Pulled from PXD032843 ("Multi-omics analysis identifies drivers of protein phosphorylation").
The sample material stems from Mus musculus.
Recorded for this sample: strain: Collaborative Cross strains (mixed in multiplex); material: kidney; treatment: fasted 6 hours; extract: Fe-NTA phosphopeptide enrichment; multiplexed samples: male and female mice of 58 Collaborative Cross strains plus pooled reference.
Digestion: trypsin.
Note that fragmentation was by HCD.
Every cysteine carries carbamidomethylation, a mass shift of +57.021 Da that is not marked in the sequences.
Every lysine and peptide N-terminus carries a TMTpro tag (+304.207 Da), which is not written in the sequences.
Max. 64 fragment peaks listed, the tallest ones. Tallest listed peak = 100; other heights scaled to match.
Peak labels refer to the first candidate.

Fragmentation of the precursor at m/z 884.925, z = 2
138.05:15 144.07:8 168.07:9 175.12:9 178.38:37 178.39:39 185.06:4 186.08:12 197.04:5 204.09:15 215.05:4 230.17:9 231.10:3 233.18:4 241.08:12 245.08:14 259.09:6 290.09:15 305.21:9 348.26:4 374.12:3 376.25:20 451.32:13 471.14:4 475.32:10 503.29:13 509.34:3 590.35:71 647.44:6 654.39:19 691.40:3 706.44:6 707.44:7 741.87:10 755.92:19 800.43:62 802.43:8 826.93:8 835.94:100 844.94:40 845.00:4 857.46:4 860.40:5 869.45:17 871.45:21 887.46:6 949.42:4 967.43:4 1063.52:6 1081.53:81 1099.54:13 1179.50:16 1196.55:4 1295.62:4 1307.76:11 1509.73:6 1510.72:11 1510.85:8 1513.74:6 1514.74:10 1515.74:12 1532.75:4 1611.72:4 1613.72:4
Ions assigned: 175.12 y(1), 305.21 intact tag, 348.26 a(1), 376.25 b(1), 475.32 b(2), 503.29 y(5), 590.35 b(3), 800.43 y(8), 802.43 b(5), 835.94 precursor-H3PO4²⁺, 869.45 y(9)-H3PO4, 871.45 b(6)-H3PO4, 949.42 y(9)-H2O, 967.43 y(9), 1081.53 y(11)-H3PO4, 1179.50 y(11), 1196.55 y(12)-H3PO4, 1295.62 y(13)-H3PO4
Likeliest peptide: AVDPDS(ph)PAEASGLR
Confidence in the match: 0.99
Formula: C65[13C]7H119N18[15N]2O29P
Monoisotopic mass: 1767.8365 Da
Explained intensity: 50%
Bonds covered: 7 of 13
From protein: Na(+)/H(+) exchange regulatory cofactor NHE-RF1 (Nherf1, P70441)
Residues: 176-189
Species: Mus musculus